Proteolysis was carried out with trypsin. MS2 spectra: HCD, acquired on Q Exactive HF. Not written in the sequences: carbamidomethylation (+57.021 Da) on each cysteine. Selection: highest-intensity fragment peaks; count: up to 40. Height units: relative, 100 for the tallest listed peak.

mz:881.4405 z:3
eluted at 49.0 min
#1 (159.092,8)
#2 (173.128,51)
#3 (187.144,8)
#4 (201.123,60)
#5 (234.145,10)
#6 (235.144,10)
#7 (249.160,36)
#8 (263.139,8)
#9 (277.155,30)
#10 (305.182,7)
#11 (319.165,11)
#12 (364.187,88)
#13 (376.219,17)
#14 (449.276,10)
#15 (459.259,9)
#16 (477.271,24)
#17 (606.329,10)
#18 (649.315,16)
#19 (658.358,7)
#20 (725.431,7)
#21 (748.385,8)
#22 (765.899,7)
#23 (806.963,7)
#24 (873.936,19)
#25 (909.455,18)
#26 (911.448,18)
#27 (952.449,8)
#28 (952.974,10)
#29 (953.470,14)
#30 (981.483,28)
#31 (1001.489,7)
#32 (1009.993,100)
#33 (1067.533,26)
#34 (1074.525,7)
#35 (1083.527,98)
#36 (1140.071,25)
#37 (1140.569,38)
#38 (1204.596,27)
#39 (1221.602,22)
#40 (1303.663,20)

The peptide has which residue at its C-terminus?
The residue is lysine (K).

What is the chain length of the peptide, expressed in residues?
27 residues long.

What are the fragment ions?
234.145,y2
305.182,y3
376.219,y4
649.315,y7
748.385,y8
911.448,y9
1067.533,y11
1204.596,y12
1303.663,y13
765.899,y16 2+
873.936,y18 2+
909.455,y19 2+
952.974,y20 2+
981.483,y21 2+
1009.993,y22 2+
1083.527,y23 2+
1140.071,y24 2+
1221.602,y25 2+
201.123,b2
364.187,b3
477.271,b4
1001.489,y22-NH3 2+
1074.525,y23-H2O 2+
459.259,b4-H2O
606.329,b5-H2O
173.128,a2
449.276,a4
235.144,int VY-CO
249.160,int YL-CO
263.139,int VY
277.155,int YL
953.470,y20 2+ iso1
1140.569,y24 2+ iso1

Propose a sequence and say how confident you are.
TVYLFGGSASEGAVVHGVYVGTDAASK
Match confidence: 99%